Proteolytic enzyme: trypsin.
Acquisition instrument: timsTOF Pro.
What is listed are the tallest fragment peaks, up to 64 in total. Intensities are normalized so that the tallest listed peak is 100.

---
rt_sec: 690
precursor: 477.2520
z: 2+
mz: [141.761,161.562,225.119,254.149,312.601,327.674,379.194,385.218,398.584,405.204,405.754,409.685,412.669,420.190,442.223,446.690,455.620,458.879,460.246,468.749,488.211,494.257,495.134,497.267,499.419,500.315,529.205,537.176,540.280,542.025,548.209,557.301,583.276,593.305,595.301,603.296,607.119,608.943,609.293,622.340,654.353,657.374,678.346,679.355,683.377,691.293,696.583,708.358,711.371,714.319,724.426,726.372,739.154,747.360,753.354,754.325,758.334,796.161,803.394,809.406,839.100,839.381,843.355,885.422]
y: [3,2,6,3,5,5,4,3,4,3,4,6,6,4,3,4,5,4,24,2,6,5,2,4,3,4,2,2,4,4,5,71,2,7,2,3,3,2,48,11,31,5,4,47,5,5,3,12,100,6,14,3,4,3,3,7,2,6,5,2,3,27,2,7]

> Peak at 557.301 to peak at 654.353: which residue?
Difference 97.052, in line with proline (P) (residue mass 97.053).

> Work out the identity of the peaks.
460.246 → y4
557.301 → y5
654.353 → y6
327.674 → y6++
711.371 → y7
494.257 → b5
678.346 → b7
540.280 → y5-NH3
225.119 → b2-H2O
379.194 → b4-H2O

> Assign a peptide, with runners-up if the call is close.
ELGPPPSTR
Reliability: firm, 99%

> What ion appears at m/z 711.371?
Assignment for m/z 711.371: y7, i.e. the last 7 residues (GPPPSTR), charge 1+.

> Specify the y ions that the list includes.
y4, y5, y6 and y7.